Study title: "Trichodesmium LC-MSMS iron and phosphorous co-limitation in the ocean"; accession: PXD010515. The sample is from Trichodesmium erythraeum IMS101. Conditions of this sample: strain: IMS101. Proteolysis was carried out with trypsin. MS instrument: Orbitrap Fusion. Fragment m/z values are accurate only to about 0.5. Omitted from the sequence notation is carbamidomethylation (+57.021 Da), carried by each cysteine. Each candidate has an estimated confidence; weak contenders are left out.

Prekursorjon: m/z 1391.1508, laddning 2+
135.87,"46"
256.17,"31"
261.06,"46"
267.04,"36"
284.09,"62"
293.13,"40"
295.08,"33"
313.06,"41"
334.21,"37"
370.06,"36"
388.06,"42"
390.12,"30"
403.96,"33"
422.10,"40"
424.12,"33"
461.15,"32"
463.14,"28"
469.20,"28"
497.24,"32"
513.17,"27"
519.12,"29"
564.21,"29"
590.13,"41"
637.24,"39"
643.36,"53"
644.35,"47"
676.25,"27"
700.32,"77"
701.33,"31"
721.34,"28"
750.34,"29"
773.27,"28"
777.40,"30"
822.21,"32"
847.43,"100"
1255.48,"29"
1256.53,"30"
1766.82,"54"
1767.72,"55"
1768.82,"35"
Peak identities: y6 = 643.36, y7 = 700.32, y8 = 847.43, y11 = 1255.48, y15 = 1766.82, b2 = 295.08, b3 = 424.12, a2 = 267.04, y7 13C = 701.33, y15 13C = 1767.72
Top candidate: YMEEEYGIPWVEFNFFGPSQIAK 90%
Formula: C133H181N27O37S | Precursor error: +1.4 ppm | Share of listed intensity explained: 32% | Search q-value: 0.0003 | Source protein: Nitrogenase protein alpha chain (nifD, O84929) | Protein positions: 287-309 | Order not fixed by the main ion series: Y1-M2, E4-I8, P9-E12, F13-F15, P18-K23